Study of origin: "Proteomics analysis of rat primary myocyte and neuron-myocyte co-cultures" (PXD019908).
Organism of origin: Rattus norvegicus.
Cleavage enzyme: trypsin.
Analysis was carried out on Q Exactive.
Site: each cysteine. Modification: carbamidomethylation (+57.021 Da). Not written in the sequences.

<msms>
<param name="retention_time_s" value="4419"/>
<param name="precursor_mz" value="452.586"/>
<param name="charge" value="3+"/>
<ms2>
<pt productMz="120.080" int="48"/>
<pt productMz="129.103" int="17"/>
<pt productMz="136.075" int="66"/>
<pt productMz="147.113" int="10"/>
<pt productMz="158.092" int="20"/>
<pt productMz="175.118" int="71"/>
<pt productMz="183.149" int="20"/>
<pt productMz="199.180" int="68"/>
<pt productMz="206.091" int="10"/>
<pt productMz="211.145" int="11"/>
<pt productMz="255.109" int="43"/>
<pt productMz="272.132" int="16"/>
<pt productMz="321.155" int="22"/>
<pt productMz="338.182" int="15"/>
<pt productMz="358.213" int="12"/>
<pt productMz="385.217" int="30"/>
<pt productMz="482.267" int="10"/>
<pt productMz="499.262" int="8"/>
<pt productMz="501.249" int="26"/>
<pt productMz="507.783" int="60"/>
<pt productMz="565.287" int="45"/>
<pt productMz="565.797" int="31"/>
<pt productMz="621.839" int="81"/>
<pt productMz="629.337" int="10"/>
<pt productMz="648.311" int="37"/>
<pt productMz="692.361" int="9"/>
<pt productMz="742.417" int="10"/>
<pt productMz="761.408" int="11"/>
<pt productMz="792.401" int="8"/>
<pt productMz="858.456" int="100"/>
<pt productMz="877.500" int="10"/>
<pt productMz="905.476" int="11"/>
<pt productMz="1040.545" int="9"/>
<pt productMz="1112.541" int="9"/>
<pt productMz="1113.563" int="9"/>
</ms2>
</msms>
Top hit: IIDRPIFYYR
Estimated probability: 99%
Could also be: none close
Elemental formula: C66H98N16O15
Theoretical neutral mass: 1354.7398 Da
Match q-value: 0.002
Protein: N-acetylgalactosamine-6-sulfatase (Galns, Q32KJ6)
Neutral mass: 1354.736 Da
Cleavage: one end was not made by the enzyme
Order taken from the database: none
Fragment ions: 858.456 (y6) | 621.839 (y9++) | 175.118 (y1) | 199.180 (a2) | 136.075 (imm. Y) | 507.783 (y7++) | 120.080 (imm. F) | 565.287 (y8++) | 648.311 (y4) | 501.249 (y3) | 321.155 (y2-NH3) | 183.149 (PI-CO internal) | 158.092 (y1-NH3) | 338.182 (y2) | 358.213 (PIF internal) | 211.145 (PI internal) | 761.408 (y5) | 1112.541 (y8-NH3) | 499.262 (y7-NH3++)